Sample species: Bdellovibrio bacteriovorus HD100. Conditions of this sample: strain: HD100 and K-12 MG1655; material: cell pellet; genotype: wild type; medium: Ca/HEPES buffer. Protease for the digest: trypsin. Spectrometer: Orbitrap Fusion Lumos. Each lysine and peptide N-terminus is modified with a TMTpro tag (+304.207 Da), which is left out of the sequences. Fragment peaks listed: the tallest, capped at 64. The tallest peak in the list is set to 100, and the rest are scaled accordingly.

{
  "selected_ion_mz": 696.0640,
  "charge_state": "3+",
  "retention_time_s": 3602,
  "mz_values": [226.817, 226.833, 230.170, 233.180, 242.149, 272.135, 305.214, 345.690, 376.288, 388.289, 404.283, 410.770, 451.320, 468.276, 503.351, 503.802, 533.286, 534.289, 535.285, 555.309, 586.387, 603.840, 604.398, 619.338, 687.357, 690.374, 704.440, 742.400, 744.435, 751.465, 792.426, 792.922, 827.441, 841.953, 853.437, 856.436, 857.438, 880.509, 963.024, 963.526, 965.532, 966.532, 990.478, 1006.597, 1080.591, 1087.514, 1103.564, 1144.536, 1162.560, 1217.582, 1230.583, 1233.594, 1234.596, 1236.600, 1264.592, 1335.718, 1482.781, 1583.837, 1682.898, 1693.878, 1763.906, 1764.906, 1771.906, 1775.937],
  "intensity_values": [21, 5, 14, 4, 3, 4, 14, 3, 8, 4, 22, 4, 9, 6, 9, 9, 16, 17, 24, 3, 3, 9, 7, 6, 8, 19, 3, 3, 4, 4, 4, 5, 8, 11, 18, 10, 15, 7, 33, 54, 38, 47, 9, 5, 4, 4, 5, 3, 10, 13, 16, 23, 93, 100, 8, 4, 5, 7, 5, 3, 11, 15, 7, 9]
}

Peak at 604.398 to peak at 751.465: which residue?
The residue mass of phenylalanine (F) is 147.068, which matches the gap of 147.067.

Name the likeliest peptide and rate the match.
VVTFEAEGEVNRK, 0.99

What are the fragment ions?
305.214 [tag ion]; 376.288 [a1+]; 404.283 [b1+]; 410.770 [y4++]; 451.320 [y1+]; 503.351 [b2+]; 503.802 [y6++]; 586.387 [b3-H2O+]; 603.840 [y8++]; 604.398 [b3+]; 704.440 [y3-NH3+]; 751.465 [b4+]; 792.426 [y11++]; 792.922 [y11++ isotope]; 841.953 [y12++]; 880.509 [b5+]; 1006.597 [y6+]; 1080.591 [b7+]; 1335.718 [y9+]; 1482.781 [y10+]; 1583.837 [y11+]; 1682.898 [y12+]

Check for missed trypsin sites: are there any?
Uncut after R12; total 1.